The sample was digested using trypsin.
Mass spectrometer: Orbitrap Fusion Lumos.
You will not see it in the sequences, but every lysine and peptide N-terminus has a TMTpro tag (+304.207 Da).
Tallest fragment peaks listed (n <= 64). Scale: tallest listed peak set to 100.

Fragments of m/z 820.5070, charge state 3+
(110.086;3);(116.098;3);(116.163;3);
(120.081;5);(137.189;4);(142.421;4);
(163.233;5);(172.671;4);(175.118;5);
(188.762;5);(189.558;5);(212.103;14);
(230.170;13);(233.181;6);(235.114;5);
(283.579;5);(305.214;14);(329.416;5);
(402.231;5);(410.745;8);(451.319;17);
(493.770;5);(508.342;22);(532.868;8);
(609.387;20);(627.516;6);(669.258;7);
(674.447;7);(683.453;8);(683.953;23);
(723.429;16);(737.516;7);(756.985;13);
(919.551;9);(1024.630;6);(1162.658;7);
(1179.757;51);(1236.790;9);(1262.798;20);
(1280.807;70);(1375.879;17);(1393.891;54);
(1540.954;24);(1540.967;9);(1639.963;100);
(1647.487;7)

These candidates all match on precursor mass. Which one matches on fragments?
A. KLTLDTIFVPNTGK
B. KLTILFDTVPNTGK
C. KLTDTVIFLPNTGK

A
Matched b and y fragment ions: 12 for A, 9 for B and 6 for C.

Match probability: 99%
Ions assigned: 451.319 y1 +K; 508.342 y2 +G; 609.387 y3 +T; 723.429 y4 +N; 410.745 y5++ +P; 919.551 y6 +V; 737.516 b1 +K; 532.868 b4++ +LTL; 1179.757 b5 +D; 1280.807 b6 +T; 1393.891 b7 +I; 1540.954 b8 +F; 402.231 y5-NH3++; 1262.798 b6-H2O; 1375.879 b7-H2O; 212.103 int PN; 120.081 immonium F; 305.214 tag ion